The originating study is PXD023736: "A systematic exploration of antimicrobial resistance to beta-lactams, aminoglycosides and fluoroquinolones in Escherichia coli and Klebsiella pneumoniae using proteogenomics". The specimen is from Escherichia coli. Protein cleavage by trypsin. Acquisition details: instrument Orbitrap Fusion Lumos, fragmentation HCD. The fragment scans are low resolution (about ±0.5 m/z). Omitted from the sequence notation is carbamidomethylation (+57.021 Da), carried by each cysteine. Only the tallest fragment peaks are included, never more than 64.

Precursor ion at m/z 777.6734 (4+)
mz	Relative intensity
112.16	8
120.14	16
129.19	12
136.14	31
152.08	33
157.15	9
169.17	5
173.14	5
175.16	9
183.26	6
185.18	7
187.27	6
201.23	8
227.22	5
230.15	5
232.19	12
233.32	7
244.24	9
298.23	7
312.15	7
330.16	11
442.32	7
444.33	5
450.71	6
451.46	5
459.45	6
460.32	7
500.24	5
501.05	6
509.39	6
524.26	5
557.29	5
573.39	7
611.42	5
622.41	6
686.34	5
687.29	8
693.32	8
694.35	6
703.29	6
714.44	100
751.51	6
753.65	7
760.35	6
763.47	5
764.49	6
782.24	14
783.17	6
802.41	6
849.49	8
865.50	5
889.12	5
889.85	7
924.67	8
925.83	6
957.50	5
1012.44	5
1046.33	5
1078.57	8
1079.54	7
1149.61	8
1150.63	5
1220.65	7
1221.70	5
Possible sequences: {"QCSTLINTVELATLGATLAAGGVNPLTHKR via the M+1 peak": 0.75, "QCSTLIN[Deamidated]TVELATLGATLAAGGVNPLTHKR": 0.05, "something else": 0.20}
Annotation for the leading candidate:
- b2-H2O^2+, 136.14
- y2^2+, 152.08
- y1-H2O, 157.15
- y1, 175.16
- y4-NH3, 524.26
- b6-NH3, 686.34
- b6, 703.29
- y6, 751.51
- y15^2+, 753.65
- y16^2+, 782.24
- y7, 865.50
- y18^2+, 889.12
- y19^2+, 924.67
- y10, 1078.57
- y10 isotope, 1079.54
- y11, 1149.61
- y11 isotope, 1150.63
- y12, 1220.65
- y12 isotope, 1221.70